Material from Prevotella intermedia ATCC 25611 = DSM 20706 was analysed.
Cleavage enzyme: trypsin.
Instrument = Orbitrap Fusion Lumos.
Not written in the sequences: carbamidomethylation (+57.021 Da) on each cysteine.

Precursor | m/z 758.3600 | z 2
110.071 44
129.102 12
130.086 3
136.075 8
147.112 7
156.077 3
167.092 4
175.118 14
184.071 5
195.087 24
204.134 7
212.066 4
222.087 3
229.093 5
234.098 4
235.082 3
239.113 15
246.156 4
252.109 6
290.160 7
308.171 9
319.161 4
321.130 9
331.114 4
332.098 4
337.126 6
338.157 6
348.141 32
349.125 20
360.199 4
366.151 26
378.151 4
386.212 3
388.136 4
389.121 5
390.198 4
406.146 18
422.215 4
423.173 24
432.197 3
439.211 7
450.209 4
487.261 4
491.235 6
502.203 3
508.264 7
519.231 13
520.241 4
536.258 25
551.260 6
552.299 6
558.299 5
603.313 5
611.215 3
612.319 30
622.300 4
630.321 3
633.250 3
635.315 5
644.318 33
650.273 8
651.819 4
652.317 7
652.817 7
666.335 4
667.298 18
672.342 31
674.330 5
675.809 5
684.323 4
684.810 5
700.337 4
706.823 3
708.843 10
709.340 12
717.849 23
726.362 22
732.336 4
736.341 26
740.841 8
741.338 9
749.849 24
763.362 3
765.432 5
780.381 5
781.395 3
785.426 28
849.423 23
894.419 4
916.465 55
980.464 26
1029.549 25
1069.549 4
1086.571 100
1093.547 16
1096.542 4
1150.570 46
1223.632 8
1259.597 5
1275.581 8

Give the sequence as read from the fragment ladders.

Precursor (2+) at m/z 758.3600: neutral mass 1514.705 Da.

From a start of water plus a proton (19.018), the y ions read from the C-terminal end:
y1 175.118: +156.100 = R
y2 246.156: +71.038 = A
y4 450.209: +204.053 = a gap (could be G + M(+15.99), in either order)
y5 551.260: +101.051 = T
y6 622.300: +71.040 = A
y7 736.341: +114.041 = N
y8 849.423: +113.082 = L/I
y9 980.464: +131.041 = M
y10 1093.547: +113.083 = L/I
y11 1150.570: +57.023 = G
Mass difference, last y ion to MH+: 365.14 = a stretch that the mass alone does not identify

b-ion series, N-terminus onward, starting at 1.007 (a proton):
b2 229.093: +228.086 = a gap (could be M + P, or N + N, in either order)
b3 366.151: +137.058 = H
b4 423.173: +57.022 = G
b5 536.258: +113.085 = L/I
b6 667.298: +131.040 = M
b7 780.381: +113.083 = L/I
b8 894.419: +114.038 = N

Sequence with mass gaps: [228.086 Da]HGLMLNAT[204.053 Da]AR. Each L may be isoleucine.

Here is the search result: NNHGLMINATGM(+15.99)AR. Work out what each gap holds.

NN accounts for the 228.086 gap (calc. 228.086).
GM(+15.99) accounts for the 204.053 gap (calc. 204.057).
The whole peptide comes to 1514.708 Da, against 1514.705 measured.

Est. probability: 0.99
Fragment ions: imm(H) 110.071, int(HG-CO) 167.092, y1 175.118, int(HG) 195.087, b2-NH3 212.066, b2 229.093, y2 246.156, int(NH) 252.109, int(HGL) 308.171, a3 338.157, b3-H2O 348.141, b3-NH3 349.125, b3 366.151, y4-CH4SO 386.212, b4-NH3 406.146, int(NHGL) 422.215, b4 423.173, int(HGLM) 439.211, y4 450.209, y5-CH4SO 487.261, a5 508.264, b5-NH3 519.231, b5 536.258, y5 551.260, y6-CH4SO 558.299, y12-CH4SO(2+) 612.319, y6 622.300, y12-H2O(2+) 635.315, y12(2+) 644.318, b6-NH3 650.273, b6 667.298, y7-CH4SO 672.342, precursor-CH4SO(2+) 726.362, y7 736.341, precursor-NH3(2+) 749.849, b7-NH3 763.362, b7 780.381, y8-CH4SO 785.426, y8 849.423, b8 894.419, y9-CH4SO 916.465, y9 980.464, y10-CH4SO 1029.549, y11-CH4SO 1086.571, y10 1093.547, y11 1150.570, y12-CH4SO 1223.632